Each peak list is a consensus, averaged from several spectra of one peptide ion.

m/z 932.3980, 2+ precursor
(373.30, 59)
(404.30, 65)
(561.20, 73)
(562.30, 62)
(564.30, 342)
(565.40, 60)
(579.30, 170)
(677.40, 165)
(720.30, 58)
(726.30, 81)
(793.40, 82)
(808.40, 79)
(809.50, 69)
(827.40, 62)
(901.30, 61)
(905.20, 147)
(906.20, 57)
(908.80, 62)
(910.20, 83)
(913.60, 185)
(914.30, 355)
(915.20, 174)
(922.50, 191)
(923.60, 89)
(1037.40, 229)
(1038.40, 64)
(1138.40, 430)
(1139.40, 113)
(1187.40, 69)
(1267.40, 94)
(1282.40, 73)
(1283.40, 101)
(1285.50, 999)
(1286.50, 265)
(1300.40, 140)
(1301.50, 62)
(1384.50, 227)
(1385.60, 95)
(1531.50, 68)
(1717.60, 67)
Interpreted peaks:
404.30 → y4
564.30 → y5 +C(cam)
677.40 → y6 +I
808.40 → y7 +M
922.50 → y8 +N
1037.40 → y9 +D
1138.40 → y10 +T
1285.50 → y11 +F
1384.50 → y12 +V
579.30 → b5
726.30 → b6 +F
827.40 → b7 +T
1187.40 → b10 +DNM
1300.40 → b11 +I
1531.50 → b13 +C(cam)A
1717.60 → b15 +GE
1267.40 → y11-H2O
561.20 → b5-H2O
1282.40 → b11-H2O
1283.40 → b11-NH3
914.30 → a8
565.40 → y5 13C
1139.40 → y10 13C
1286.50 → y11 13C
1301.50 → b11 13C
1385.60 → y12 13C
Possible peptides:
- SNDYVFTDNMIC(cam)AGEK | secure
Mods: carbamidomethylation on C12; Formula: C78H118N20O29S2; Monoisotopic mass: 1862.7815 Da; Intensity explained: 79%; Cleavages seen: 11 of 15

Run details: The sample under study is from Rattus norvegicus. Fragmentation mode: CID. Fragments were measured at unit resolution, so match them within 0.5 m/z.